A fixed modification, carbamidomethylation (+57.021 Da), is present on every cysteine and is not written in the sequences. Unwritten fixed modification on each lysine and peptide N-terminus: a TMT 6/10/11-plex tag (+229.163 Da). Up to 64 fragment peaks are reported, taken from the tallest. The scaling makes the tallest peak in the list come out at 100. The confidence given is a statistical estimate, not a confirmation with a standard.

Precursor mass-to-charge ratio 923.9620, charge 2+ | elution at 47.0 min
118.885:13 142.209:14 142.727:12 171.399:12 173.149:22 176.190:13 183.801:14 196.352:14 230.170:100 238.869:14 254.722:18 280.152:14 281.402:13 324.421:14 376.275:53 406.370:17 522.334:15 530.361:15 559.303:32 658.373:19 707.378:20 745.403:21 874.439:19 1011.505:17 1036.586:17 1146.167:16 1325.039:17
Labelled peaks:
- y1, 376.275
- y4, 707.378
- b3, 559.303
- b4, 658.373
- b5, 745.403
- b6, 874.439
- b7, 1011.505
- cleaved tag, 230.170
Top hit: TNNVSEHEDTDK
Match probability: 99%
Mass error: -0.9 ppm
Residues the ladder does not order: T1-N3, D9-D11

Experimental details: Species of origin: Homo sapiens. Experimental condition: strain: KKU-055; material: biliary tract cancer cells; extract: whole proteome. Digested with trypsin. The measurements were made on Q Exactive.